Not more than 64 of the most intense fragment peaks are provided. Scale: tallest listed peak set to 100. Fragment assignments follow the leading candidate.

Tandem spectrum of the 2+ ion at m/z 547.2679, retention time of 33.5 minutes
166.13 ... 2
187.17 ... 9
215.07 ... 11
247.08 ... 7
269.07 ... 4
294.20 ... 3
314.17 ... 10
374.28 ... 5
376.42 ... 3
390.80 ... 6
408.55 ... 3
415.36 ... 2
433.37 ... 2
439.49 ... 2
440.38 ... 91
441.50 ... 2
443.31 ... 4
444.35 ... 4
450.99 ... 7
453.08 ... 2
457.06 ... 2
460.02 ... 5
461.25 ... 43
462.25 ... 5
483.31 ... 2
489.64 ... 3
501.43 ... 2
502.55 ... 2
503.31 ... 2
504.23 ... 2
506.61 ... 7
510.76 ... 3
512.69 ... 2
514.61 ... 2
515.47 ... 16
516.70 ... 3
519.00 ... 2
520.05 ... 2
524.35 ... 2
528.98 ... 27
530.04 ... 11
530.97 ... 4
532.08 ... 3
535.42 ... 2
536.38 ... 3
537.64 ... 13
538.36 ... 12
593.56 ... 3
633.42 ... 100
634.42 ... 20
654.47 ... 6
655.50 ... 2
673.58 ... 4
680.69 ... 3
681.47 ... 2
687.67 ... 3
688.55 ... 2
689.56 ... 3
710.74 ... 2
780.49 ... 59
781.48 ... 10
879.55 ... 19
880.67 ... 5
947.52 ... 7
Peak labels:
294.20  y2 +M[+15.9949]K
536.38  y4 +EI
633.42  y5 +P
780.49  y6 +M[+15.9949]
390.80  y6++
879.55  y7 +V
440.38  y7++
215.07  b2 +DV
314.17  b3 +V
461.25  b4 +M[+15.9949]
947.52  b8
443.31  b4-H2O
187.17  a2
538.36  precursor-H2O++
462.25  b4 isotope
634.42  y5 isotope
781.48  y6 isotope
880.67  y7 isotope
Best candidate: DVVM[+15.9949]PEIM[+15.9949]K, 99%
PTMs: oxidation on M4 and oxidation on M8; Calculated mass: 1092.5195 Da; Precursor mass error: +1.6 ppm; Backbone bonds with an ion: 6 of 8; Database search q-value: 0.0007; Protein: DNA-directed RNA polymerase subunit beta (rpoB, A0A1M5ZRY5); Protein positions: 1046-1054; Organism: Butyrivibrio fibrisolvens; Neutral mass: 1092.521 Da; Residues whose order the peaks leave open: D1-V2, E6-I7

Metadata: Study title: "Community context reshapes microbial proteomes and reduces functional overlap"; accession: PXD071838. Pellets sonicated, supernatant proteins enriched with StrataClean beads; SDS-PAGE lanes cut and in-gel digested (pairwise pellets: S-Trap plus basic pH RP fractionation). C18 nanoLC 100 min gradient, CID on LTQ Orbitrap, Orbitrap Velos Pro or Orbitrap Elite. The proteins underwent trypsin digestion. Precursors were fragmented using CID. MS2 resolution: low (0.5 m/z tolerance).